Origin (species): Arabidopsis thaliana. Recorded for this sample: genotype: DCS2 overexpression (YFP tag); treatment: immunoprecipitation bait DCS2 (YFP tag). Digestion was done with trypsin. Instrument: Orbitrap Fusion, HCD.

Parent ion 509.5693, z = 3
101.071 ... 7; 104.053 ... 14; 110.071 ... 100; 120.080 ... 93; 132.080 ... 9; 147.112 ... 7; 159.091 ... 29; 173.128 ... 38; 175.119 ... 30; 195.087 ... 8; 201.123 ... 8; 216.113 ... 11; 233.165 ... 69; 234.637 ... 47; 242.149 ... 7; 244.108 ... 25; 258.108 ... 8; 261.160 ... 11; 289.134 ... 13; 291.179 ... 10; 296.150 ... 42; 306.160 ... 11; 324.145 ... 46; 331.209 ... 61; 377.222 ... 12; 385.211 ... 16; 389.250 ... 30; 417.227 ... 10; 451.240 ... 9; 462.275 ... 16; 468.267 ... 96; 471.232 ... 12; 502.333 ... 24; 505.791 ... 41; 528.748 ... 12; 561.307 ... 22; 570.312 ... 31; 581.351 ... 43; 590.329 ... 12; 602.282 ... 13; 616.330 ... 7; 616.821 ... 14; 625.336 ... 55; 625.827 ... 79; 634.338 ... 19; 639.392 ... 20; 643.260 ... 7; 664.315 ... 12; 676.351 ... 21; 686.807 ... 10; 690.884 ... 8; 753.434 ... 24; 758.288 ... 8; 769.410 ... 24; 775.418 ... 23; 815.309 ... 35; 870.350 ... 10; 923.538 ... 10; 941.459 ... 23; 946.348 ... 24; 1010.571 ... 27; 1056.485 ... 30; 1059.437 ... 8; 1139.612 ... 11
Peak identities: {"175.119": "y1+ +R", "331.209": "y3+ +GV", "468.267": "y4+ +H", "234.637": "y4++", "581.351": "y5+ +I", "291.179": "y5++", "769.410": "y7+ +GM", "385.211": "y7++", "941.459": "y9+ +GD", "471.232": "y9++", "1056.485": "y10+ +D", "528.748": "y10++", "602.282": "y11++ +F", "324.145": "b2+ +HW", "643.260": "b5+ +FDG", "758.288": "b6+ +D", "815.309": "b7+ +G", "946.348": "b8+ +M", "1059.437": "b9+ +I", "451.240": "y4-NH3+", "686.807": "y12-NH3++", "296.150": "a2+", "195.087": "internal HG", "104.053": "immonium M", "110.071": "immonium H", "120.080": "immonium F", "159.091": "immonium W"}
Sequence: HWFDGDGMIHGVR (prob. 99%)
Modified residues: none | Calculated monoisotopic mass: 1525.6885 Da | Precursor mass error: -1.6 ppm | Bond coverage: 10 of 12 | Peptide ends: one end was not made by the enzyme | Residues the ladder does not order: H1-W2, G11-V12